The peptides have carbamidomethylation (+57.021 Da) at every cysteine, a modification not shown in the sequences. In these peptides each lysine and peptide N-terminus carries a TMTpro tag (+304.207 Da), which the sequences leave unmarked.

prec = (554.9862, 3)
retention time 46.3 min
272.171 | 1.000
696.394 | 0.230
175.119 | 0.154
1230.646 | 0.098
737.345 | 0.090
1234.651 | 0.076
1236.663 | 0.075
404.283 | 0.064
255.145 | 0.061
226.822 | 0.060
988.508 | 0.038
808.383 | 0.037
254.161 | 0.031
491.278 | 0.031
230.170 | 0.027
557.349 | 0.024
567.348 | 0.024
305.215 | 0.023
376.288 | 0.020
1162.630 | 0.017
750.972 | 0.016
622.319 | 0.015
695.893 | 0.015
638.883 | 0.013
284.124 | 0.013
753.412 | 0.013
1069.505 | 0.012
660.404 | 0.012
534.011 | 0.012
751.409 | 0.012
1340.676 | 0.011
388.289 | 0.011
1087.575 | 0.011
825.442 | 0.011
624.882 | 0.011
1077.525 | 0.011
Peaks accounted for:
y1 175.119
y2 272.171
b1 404.283
b2 567.348
b4++ 557.349
b5++ 638.883
b6++ 696.394
y2-H2O 254.161
y2-NH3 255.145
a1 376.288
int KNYD 825.442
tag ion 305.215
Candidate sequences:
- VYKNYDPR: 0.99
Mods: only the fixed ones
Molecular formula: C64[13C]14H121N15[15N]4O20
Monoisotopic mass: 1661.9386 Da
Precursor error: -1.1 ppm
Bonds covered: 6 of 7
Precursor neutral mass: 1661.937 Da
Order not shown by the fragments: K3-N4

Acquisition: Peptides were generated by digestion with trypsin. MS/MS acquired on Orbitrap Fusion Lumos.